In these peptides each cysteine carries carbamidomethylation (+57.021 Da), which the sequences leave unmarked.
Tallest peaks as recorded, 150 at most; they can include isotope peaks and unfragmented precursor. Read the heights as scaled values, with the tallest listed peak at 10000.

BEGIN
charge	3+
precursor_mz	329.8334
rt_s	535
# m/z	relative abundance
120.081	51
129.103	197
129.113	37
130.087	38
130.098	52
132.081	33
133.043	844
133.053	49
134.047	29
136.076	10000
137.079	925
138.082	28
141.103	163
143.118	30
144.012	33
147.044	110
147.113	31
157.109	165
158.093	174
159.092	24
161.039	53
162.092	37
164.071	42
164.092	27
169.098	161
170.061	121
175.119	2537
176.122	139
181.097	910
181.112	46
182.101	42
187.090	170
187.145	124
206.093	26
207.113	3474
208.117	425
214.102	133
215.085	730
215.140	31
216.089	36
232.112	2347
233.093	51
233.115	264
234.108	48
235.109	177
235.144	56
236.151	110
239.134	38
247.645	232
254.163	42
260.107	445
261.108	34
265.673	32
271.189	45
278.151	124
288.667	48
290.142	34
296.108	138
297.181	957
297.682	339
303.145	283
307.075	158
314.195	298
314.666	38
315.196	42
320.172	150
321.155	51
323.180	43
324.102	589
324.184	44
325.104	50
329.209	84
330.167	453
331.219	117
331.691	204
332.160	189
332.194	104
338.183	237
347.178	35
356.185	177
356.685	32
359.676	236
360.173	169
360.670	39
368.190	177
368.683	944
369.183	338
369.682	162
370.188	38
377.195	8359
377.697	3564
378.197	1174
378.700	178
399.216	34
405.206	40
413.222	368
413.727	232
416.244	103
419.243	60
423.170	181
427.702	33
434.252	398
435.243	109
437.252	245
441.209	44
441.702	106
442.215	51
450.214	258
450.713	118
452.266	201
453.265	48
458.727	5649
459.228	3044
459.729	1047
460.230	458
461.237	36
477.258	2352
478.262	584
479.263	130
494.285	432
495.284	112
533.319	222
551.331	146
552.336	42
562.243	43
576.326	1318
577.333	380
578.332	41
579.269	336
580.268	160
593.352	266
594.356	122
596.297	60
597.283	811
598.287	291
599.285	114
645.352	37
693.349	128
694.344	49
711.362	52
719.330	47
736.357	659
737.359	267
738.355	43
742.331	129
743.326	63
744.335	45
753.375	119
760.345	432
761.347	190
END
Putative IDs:
1. AYCVYRR	99%
PTMs: only the fixed ones | Elemental formula: C43H66N14O11S | Theoretical neutral mass: 986.4756 Da | Error: +2.8 ppm | Matched intensity: 83% | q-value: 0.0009 | Protein: Inositol 1,4,5-trisphosphate-gated calcium channel ITPR2 (Itpr2, Q9Z329) | Precursor neutral mass: 986.478 Da | Order taken from the database: Y5-R6
Fragment ions:
- imm. Y, 136.076
- y5++, 377.195
- y6++, 458.727
- y5++ isotope, 377.697
- a2, 207.113
- y6++ isotope, 459.228
- y1, 175.119
- y3-NH3, 477.258
- CV-CO internal, 232.112
- y4-NH3, 576.326
- y5++ 2nd isotope, 378.197
- y6++ 2nd isotope, 459.729
- y4++, 297.181
- y5-NH3++, 368.683
- imm. Y isotope, 137.079
- imm. C(cam), 133.043
- y5-NH3, 736.357
- YC internal, 324.102
- y3-NH3 isotope, 478.262
- y6++ 3rd isotope, 460.230
- CV internal, 260.107
- y3, 494.285
- a2 isotope, 208.117
- y4-NH3 isotope, 577.333
- y4++ isotope, 297.682
- y5-NH3++ isotope, 369.183
- CVYR internal, 579.269
- y2-NH3, 314.195
- y5-NH3 isotope, 737.359
- y4, 593.352
- CV-CO internal isotope, 233.115
- y6-NH3++, 450.214
- y3++, 247.645
- YCV internal, 423.170
- y5++ 3rd isotope, 378.700
- b2, 235.109
- y1-NH3, 158.093
- y1-H2O, 157.109
- y5-NH3++ 2nd isotope, 369.682
- CVYR internal isotope, 580.268
- YR internal, 320.172
- y1 isotope, 176.122
- YC-CO internal, 296.108
- y3-NH3 2nd isotope, 479.263
- y4 isotope, 594.356
- y5, 753.375
- y6-NH3++ isotope, 450.713
- y3 isotope, 495.284
- VYR internal, 419.243
- YC internal isotope, 325.104
- y4-NH3++, 288.667
- y2-NH3 isotope, 315.196
- y4-NH3 2nd isotope, 578.332
- y3-NH3++, 239.134
- imm. R, 129.113
- CV internal isotope, 261.108
- imm. C(cam) isotope, 134.047
- imm. Y 2nd isotope, 138.082

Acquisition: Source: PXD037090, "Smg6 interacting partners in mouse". Sampled organism(s): Mus musculus. Recorded for this sample: material: testis lysate; treatment: immunoprecipitation with anti-SMG7. Proteins were subjected to digestion with trypsin. Spectra were acquired by HCD fragmentation; the instrument was LTQ Orbitrap Elite.